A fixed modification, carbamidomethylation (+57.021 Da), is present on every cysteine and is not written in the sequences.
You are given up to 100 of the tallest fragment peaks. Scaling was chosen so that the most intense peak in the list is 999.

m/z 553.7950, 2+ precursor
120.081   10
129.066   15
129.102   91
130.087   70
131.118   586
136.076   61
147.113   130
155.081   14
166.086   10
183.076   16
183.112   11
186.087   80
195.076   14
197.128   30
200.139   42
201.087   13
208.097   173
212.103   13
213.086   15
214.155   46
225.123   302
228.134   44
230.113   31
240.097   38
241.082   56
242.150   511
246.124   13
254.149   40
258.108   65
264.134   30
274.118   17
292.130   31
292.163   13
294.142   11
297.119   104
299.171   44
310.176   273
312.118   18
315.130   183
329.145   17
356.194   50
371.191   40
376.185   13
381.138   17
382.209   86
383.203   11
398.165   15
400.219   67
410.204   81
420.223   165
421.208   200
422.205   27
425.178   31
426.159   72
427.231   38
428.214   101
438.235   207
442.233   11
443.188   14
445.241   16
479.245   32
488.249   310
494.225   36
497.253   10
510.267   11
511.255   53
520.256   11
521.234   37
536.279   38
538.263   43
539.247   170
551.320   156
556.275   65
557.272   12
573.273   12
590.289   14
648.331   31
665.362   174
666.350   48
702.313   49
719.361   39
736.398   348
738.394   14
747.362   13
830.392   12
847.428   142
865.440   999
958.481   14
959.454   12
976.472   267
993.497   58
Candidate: LQEANIQYK (confidence 0.99)
Calculated monoisotopic mass: 1105.5768 Da; Share of listed intensity explained: 75%; Backbone bonds with an ion: 8 of 8; From protein: Carboxypeptidase A6 (CPA6, Q8N4T0); Location: 98-106; Taxon: Homo sapiens; Precursor neutral mass: 1105.575 Da; Residues the ladder does not order: none
Peak labels: y(1) = 147.113, y(2) = 310.176, y(3) = 438.235, y(4) = 551.320, y(5) = 665.362, y(6) = 736.398, y(7) = 865.440, y(8) = 993.497, y(8)(2+) = 497.253, b(2) = 242.150, b(3) = 371.191, b(4) = 442.233, b(5) = 556.275, y(1)-H2O = 129.102, y(1)-NH3 = 130.087, y(2)-H2O = 292.163, y(3)-H2O = 420.223, y(3)-NH3 = 421.208, y(5)-NH3 = 648.331, y(7)-H2O = 847.428, y(8)-NH3 = 976.472, y(8)-H2O(2+) = 488.249, b(2)-NH3 = 225.123, b(5)-H2O = 538.263, b(5)-NH3 = 539.247, a(2) = 214.155, internal-EA-H2O = 183.076, internal-AN = 186.087, internal-NI-CO = 200.139, internal-EA = 201.087, internal-NI = 228.134, internal-QE-CO = 230.113, internal-QE-H2O = 240.097, internal-QE = 258.108, internal-QY-CO = 264.134, internal-QY = 292.130, internal-EAN-H2O = 297.119, internal-ANI = 299.171, internal-EAN = 315.130, internal-QEA = 329.145, internal-NIQ = 356.194, internal-ANIQ = 427.231, internal-EANI = 428.214, internal-QEAN = 443.188, Imm-Y = 136.076

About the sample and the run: The analysed material came from Homo sapiens. MS/MS fragmentation: HCD.